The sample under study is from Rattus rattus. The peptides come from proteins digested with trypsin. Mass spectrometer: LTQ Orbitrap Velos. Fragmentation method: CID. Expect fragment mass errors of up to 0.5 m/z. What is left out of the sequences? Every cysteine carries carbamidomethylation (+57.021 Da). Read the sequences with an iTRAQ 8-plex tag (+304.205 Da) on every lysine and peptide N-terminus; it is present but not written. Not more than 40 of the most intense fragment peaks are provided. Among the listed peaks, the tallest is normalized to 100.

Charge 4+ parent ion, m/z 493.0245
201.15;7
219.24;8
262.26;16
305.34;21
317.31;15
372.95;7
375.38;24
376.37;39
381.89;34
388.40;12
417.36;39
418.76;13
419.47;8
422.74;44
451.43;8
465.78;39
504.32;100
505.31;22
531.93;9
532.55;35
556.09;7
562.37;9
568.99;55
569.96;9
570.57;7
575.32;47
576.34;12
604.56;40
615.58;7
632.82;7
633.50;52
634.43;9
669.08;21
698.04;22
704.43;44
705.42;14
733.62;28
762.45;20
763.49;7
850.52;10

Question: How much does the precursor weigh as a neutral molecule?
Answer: 1968.069 Da, i.e. (m/z − 1.00728) × 4.

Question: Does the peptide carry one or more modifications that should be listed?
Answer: The answer is no.

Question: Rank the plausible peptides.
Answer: {"AQEEAKEAELSR": 0.99}

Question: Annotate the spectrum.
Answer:
  504.32 y4 or b2
  568.99 y7^2+
  633.50 b3 or b6^2+
  575.32 y5
  704.43 y6
  604.56 y8^2+
  376.37 b1
  733.62 y10^2+ or b8^2+
  375.38 y3
  698.04 b7^2+
  669.08 y9^2+
  762.45 b4
  262.26 y2
  317.31 b3^2+
  705.42 y6 isotope
  576.34 y5 isotope
  615.58 b3-H2O
  763.49 b4 isotope